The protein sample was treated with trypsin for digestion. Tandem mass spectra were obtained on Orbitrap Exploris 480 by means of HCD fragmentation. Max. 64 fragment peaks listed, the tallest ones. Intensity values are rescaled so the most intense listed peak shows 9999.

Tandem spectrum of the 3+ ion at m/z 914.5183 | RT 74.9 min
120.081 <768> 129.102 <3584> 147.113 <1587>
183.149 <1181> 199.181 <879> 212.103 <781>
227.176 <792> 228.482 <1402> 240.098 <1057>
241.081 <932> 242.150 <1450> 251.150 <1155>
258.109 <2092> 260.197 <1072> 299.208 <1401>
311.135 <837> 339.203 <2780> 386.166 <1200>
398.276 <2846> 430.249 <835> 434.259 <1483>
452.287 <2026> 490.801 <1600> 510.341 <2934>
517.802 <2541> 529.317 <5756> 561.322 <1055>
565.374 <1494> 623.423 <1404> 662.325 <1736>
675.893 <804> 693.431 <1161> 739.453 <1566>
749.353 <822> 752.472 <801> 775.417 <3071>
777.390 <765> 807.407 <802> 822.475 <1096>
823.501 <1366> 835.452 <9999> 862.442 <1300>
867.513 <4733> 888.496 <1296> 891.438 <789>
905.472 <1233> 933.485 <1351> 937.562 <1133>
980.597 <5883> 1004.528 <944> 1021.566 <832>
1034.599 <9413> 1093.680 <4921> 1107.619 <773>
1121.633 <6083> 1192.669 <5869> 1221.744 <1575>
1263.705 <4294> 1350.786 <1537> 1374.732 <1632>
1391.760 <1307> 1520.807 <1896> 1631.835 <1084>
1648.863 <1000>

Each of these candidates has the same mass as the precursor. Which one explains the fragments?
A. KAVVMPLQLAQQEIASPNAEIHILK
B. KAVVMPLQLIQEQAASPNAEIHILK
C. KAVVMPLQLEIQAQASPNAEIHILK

Option B. Count of matched b and y ions: 20 for A, 27 for B and 23 for C.

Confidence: high, 99%
Labelled peaks: 129.102 -> y1-H2O; 147.113 -> y1; 199.181 -> internal LI-CO; 212.103 -> internal PN; 227.176 -> internal LI; 240.098 -> internal QE-H2O; 242.150 -> internal LQ; 251.150 -> internal IH; 258.109 -> internal QE; 260.197 -> y2; 299.208 -> b3; 339.203 -> internal PLQ; 386.166 -> internal QEQ; 398.276 -> b4; 434.259 -> b8(2+); 452.287 -> internal PLQL; 490.801 -> b9(2+); 510.341 -> y4; 517.802 -> y9(2+); 529.317 -> b5; 561.322 -> y10(2+); 565.374 -> internal PLQLI; 623.423 -> y5; 662.325 -> internal PNAEIH; 675.893 -> b12(2+); 693.431 -> internal PLQLIQ; 739.453 -> b7; 752.472 -> y6; 823.501 -> y7; 867.513 -> b8; 980.597 -> b9; 1034.599 -> y9; 1093.680 -> b10; 1121.633 -> y10; 1192.669 -> y11; 1221.744 -> b11; 1263.705 -> y12; 1350.786 -> b12; 1374.732 -> y13-NH3; 1391.760 -> y13; 1520.807 -> y14; 1631.835 -> y15-NH3; 1648.863 -> y15